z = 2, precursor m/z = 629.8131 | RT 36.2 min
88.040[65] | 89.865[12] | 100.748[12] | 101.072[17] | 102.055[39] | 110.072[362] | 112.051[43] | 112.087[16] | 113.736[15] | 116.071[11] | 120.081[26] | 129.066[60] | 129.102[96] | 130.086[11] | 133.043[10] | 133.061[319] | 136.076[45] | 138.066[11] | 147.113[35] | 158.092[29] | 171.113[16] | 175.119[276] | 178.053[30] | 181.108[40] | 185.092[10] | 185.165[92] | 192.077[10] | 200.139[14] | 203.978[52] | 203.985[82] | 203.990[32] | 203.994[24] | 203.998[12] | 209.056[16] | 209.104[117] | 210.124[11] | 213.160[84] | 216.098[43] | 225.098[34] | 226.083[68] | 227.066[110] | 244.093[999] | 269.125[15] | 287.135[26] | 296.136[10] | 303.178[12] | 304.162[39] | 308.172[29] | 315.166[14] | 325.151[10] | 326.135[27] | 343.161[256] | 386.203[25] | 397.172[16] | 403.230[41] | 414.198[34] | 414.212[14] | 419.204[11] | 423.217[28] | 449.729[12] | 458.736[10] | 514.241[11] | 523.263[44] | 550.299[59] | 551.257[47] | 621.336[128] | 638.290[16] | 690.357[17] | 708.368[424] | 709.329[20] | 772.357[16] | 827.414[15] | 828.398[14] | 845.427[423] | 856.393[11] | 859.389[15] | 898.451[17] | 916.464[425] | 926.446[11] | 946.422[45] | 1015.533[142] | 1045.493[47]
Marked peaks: 175.119 is y1+ +R, 304.162 is y2+ +E, 403.230 is y3+ +V, 550.299 is y4+ +F, 621.336 is y5+ +A, 708.368 is y6+ +S, 845.427 is y7+ +H, 423.217 is y7++, 916.464 is y8+ +A, 458.736 is y8++, 1015.533 is y9+ +V, 244.093 is b2+ +DQ, 343.161 is b3+ +V, 414.198 is b4+ +A, 551.257 is b5+ +H, 638.290 is b6+ +S, 709.329 is b7+ +A, 856.393 is b8+ +F, 158.092 is y1-NH3+, 287.135 is y2-NH3+, 386.203 is y3-NH3+, 690.357 is y6-H2O+, 827.414 is y7-H2O+, 828.398 is y7-NH3+, 414.212 is y7-H2O++, 898.451 is y8-H2O+, 449.729 is y8-H2O++, 226.083 is b2-H2O+, 227.066 is b2-NH3+, 325.151 is b3-H2O+, 326.135 is b3-NH3+, 397.172 is b4-NH3+, 88.040 is a1+, 216.098 is a2+, 315.166 is a3+, 523.263 is a5+, 171.113 is internal VA, 181.108 is internal AH-CO, 209.104 is internal AH, 225.098 is internal HS, 296.136 is internal AHS, 308.172 is internal VAH, 101.072 is imm. Q, 102.055 is imm. E, 110.072 is imm. H, 112.087 is imm. R-NH3, 120.081 is imm. F
Proposed peptide: DQVAHSAFVER (99%)
Mods: none
Elemental formula: C54H83N17O18
Calculated mass: 1257.6102 Da
Error: +1.1 ppm
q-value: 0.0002
Stretches of unproven order: D1-Q2

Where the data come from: Protease: trypsin. The data come from Q Exactive.